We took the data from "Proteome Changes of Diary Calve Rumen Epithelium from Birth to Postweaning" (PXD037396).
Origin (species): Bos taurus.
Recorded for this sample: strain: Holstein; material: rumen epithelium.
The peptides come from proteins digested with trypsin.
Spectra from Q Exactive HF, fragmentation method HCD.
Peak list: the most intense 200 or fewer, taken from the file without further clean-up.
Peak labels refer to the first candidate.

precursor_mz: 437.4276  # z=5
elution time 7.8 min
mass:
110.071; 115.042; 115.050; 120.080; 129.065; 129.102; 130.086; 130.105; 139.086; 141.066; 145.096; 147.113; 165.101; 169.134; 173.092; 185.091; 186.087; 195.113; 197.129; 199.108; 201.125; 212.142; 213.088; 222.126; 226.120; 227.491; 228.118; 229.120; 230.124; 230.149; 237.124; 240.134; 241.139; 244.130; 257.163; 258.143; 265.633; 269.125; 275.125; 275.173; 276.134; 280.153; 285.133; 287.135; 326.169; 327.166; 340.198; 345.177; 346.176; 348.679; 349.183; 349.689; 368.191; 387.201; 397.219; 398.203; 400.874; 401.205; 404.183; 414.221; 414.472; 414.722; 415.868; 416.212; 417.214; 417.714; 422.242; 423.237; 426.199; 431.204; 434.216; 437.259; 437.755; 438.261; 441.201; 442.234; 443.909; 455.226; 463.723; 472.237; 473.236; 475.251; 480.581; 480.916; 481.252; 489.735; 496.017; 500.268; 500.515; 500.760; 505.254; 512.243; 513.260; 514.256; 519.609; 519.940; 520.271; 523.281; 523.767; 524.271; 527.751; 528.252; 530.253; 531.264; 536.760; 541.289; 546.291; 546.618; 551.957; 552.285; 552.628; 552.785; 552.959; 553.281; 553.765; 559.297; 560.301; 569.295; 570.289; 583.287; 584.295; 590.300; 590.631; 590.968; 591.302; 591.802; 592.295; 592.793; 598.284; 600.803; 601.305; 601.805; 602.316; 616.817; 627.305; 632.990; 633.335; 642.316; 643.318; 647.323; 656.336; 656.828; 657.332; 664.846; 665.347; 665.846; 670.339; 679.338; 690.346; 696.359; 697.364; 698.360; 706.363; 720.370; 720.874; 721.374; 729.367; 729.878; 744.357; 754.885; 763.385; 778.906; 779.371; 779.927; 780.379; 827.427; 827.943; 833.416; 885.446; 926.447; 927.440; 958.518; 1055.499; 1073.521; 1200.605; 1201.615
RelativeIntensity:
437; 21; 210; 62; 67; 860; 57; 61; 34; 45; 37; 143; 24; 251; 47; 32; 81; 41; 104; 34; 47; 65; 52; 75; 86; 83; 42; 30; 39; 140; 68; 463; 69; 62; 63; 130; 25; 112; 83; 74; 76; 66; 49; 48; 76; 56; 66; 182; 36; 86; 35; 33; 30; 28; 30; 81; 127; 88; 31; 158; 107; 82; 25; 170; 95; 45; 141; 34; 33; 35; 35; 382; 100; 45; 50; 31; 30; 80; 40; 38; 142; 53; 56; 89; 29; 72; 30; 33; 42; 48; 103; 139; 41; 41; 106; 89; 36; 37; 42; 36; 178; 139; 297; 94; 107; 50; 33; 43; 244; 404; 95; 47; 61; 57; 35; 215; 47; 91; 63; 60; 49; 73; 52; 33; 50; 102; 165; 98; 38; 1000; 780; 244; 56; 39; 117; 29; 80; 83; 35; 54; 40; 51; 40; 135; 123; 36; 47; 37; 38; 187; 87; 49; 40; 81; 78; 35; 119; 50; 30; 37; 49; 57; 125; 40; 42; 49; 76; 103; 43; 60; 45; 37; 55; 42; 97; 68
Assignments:
- y1 +K, 147.113
- y2 +Q, 275.173
- y3 +F, 422.242
- y4 +H, 559.297
- y4^2, 280.153
- y5 +H, 696.359
- y5^2, 348.679
- y6 +H, 833.416
- y8^2 +NV, 523.767
- y9^2 +G, 552.285
- y10 +P, 1200.605
- y10^2, 600.803
- y10^3, 400.874
- y11^2 +K, 664.846
- y12^2 +E, 729.367
- y13^2 +V, 778.906
- y13^3, 519.609
- y14^2 +P, 827.427
- y14^3, 551.957
- y15^3 +D, 590.300
- y16^3 +K, 632.990
- y18^3 +AT, 690.346
- b2 +GG, 115.050
- b3 +A, 186.087
- b4 +T, 287.135
- b6 +KD, 530.253
- b6^2, 265.633
- b7 +P, 627.305
- b12^2, 569.295
- y1-18, 129.102
- y1-17, 130.086
- y2-17, 258.143
- y4-18, 541.289
- y5-17, 679.338
- y10-17^2, 592.295
- y11-17^2, 656.336
- y12-18^2, 720.370
- b4-18, 269.125
- b5-18, 397.219
- b5-17, 398.203
- b6-18, 512.243
- internal GA, 129.065
- internal AT-28, 145.096
- internal PV-28, 169.134
- internal AT, 173.092
- internal DP-28, 185.091
- internal PV, 197.129
- internal VE-28, 201.125
- internal DP, 213.088
- internal VE, 229.120
- internal TK, 230.149
- internal KD, 244.130
- internal HH, 275.125
- internal FQ, 276.134
- internal HF, 285.133
- internal PVE, 326.169
- internal TKD-18, 327.166
- internal TKD, 345.177
- internal PGNV, 368.191
- internal ATKD, 416.212
- internal DPVE, 441.201
- internal PGNVH, 505.254
- imm(H), 110.071
- imm(F), 120.080
- y1-18 iso1, 130.105
- internal TKD iso1, 346.176
- y5^2 iso1, 349.183
- y10^3 iso1, 401.205
- internal ATKD iso1, 417.214
- y13^3 iso1, 519.940
- y13^3 iso2, 520.271
- y8^2 iso1, 524.271
- y9^2 iso1, 552.785
- y4 iso1, 560.301
- y15^3 iso1, 590.631
- y15^3 iso2, 590.968
- y15^3 iso3, 591.302
- y10-17^2 iso1, 592.793
- y10^2 iso1, 601.305
- y10^2 iso2, 601.805
- y11^2 iso1, 665.347
- y11^2 iso2, 665.846
- y5 iso1, 697.364
- y12-18^2 iso1, 720.874
- y12-18^2 iso2, 721.374
- y10 iso1, 1201.615
Candidates, best first:
  GGATKDPVEKPGNVHHHFQK: 0.99
Molecular formula: C96H147N31O28; Theoretical neutral mass: 2182.1032 Da; Error: -0.7 ppm; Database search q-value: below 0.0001; Neutral mass: 2182.102 Da